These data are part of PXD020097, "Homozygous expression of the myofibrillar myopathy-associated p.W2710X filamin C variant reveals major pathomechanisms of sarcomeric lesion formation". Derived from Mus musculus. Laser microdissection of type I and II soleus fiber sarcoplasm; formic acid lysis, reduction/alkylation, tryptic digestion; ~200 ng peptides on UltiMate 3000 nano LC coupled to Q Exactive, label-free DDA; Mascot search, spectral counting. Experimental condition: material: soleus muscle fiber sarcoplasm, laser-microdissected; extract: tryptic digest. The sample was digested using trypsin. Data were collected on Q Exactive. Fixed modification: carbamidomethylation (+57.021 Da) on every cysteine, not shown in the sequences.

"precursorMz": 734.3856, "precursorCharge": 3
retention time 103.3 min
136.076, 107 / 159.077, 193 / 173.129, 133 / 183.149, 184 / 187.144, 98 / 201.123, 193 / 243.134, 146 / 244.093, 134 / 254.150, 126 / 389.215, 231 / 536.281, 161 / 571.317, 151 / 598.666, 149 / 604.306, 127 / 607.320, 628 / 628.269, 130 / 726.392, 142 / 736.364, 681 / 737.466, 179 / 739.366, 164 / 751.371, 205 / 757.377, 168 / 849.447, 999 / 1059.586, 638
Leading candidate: GTLEDQIISANPLLEAFGNAK 0.90
Modifications: none; Molecular formula: C97H157N25O33; Theoretical neutral mass: 2200.1376 Da; Mass error: -1.2 ppm; Bond coverage: 8 of 20; Precursor neutral mass: 2200.135 Da
Peak assignments: y8 (849.447), y7 (736.364), y10 (1059.586), y6 (607.320), y4 (389.215), b2 (159.077), y2-NH3 (201.123), b7 (757.377), b7-H2O (739.366), y5 (536.281), int(LE) (243.134), int(DQ) (244.093), b3-H2O (254.150)